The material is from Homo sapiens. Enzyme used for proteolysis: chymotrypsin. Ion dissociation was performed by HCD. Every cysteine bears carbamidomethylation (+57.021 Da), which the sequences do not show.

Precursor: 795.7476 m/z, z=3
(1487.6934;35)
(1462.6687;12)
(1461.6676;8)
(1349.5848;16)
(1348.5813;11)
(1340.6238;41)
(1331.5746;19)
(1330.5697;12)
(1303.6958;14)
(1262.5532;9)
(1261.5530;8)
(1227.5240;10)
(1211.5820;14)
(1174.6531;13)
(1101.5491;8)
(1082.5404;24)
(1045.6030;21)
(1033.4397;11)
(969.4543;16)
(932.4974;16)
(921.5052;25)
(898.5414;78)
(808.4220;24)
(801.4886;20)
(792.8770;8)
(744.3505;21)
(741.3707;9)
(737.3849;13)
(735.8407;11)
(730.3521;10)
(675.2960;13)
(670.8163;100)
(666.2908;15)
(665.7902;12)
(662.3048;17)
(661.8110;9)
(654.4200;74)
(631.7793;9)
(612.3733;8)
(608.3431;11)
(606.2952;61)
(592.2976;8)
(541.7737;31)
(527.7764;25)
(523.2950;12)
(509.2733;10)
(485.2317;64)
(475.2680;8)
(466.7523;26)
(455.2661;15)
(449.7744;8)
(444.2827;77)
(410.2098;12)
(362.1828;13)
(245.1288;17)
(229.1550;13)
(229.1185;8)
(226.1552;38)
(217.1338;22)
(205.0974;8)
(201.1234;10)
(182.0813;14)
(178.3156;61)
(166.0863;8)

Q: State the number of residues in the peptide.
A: The peptide has 20 residues.

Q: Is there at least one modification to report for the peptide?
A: Yes, the following: cyclisation to pyroglutamate on the N-terminus.

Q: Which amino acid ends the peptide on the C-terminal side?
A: Residue: leucine or isoleucine (L/I).

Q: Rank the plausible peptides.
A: (pyro)-QLHLEHNNLEEFPFPLPKSL, almost certain

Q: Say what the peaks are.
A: y4 = 444.2827, y6 = 654.4200, y7 = 801.4886, y8 = 898.5414, y8^2+ = 449.7744, y9 = 1045.6030, y10 = 1174.6531, y11 = 1303.6958, b3 = 362.1828, b4 = 475.2680, b6 = 741.3707, b8 = 969.4543, b8^2+ = 485.2317, b9 = 1082.5404, b9^2+ = 541.7737, b10 = 1211.5820, b10^2+ = 606.2952, b11 = 1340.6238, b11^2+ = 670.8163, b12 = 1487.6934, b12^2+ = 744.3505, b13^2+ = 792.8770, y2-H2O = 201.1234, b11-H2O^2+ = 661.8110, b11-NH3^2+ = 662.3048, b12-NH3^2+ = 735.8407, int(FP-CO) = 217.1338, int(PK) = 226.1552, int(FP) = 245.1288, int(PFPL) = 455.2661

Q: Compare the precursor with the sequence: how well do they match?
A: Expected m/z 795.7461; deviation +1.9 ppm.

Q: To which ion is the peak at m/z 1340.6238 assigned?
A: The peak at m/z 1340.6238 is the ion b11, which here means the first 11 residues (QLHLEHNNLEE), charge 1+.